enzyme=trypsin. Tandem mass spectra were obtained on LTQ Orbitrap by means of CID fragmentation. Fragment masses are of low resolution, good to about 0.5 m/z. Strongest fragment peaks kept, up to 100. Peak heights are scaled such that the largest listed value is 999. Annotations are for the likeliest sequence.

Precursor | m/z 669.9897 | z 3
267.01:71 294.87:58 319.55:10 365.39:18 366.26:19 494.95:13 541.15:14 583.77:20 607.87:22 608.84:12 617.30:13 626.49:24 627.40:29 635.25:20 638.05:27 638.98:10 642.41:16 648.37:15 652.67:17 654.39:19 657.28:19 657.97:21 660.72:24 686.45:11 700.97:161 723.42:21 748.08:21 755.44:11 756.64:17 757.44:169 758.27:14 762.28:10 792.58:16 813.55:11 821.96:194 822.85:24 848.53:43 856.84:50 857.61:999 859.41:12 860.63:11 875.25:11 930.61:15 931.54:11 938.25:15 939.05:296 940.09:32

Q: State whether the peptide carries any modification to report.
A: No, nothing to report.

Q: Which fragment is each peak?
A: 638.05 = y6, 627.40 = y12²⁺, 700.97 = y13²⁺, 757.44 = y14²⁺, 821.96 = y15²⁺, 857.61 = y16²⁺, 939.05 = y17²⁺, 294.87 = b2, 748.08 = y14-H2O²⁺, 267.01 = a2, 638.98 = y6+i

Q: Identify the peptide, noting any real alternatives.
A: MYAEIFSGVEKDPADHAK - 0.99